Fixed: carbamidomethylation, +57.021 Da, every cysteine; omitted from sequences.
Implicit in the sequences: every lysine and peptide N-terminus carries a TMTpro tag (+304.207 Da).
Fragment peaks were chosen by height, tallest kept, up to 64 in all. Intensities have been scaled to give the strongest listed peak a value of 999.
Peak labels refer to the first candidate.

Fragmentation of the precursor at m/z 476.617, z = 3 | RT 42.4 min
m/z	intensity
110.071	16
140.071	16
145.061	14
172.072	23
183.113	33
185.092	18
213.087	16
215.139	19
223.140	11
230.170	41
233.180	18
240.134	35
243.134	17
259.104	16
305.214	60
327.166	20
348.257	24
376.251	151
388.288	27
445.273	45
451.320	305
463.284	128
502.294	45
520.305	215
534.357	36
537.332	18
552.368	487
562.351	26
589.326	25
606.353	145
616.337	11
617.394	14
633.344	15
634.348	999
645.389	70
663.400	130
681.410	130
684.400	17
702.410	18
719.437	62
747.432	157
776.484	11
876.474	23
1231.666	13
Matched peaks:
451.320 → y1
552.368 → y2
681.410 → y3
376.251 → b1
463.284 → b2
520.305 → b3
634.348 → b4
747.432 → b5
876.474 → b6
534.357 → y2-H2O
663.400 → y3-H2O
776.484 → y4-H2O
445.273 → b2-H2O
502.294 → b3-H2O
616.337 → b4-H2O
348.257 → a1
606.353 → a4
719.437 → a5
145.061 → int SG
172.072 → int GN
215.139 → int LE-CO
243.134 → int LE
259.104 → int SGN
305.214 → tag ion
Candidates, best first:
1. ASGNLETK (confidence 90%)
2. ASGNIETK (confidence 5%)
The I/L forms fit the peaks equally well.
Mods: only the fixed ones | Chemical formula: C49[13C]14H108N12[15N]4O20 | Explained intensity: 87% | Precursor neutral mass: 1426.829 Da | Order not shown by the fragments: none

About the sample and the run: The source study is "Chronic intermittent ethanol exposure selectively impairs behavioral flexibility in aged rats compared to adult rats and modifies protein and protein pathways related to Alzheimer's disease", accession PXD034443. The sample is from Rattus norvegicus. Sample details: material: hippocampus; time: young adult (8 weeks old at start); tmt mix: ethanol gavage and water gavage rats; fraction: 1. Enzymatic digestion was performed using trypsin. Measured on Q Exactive HF.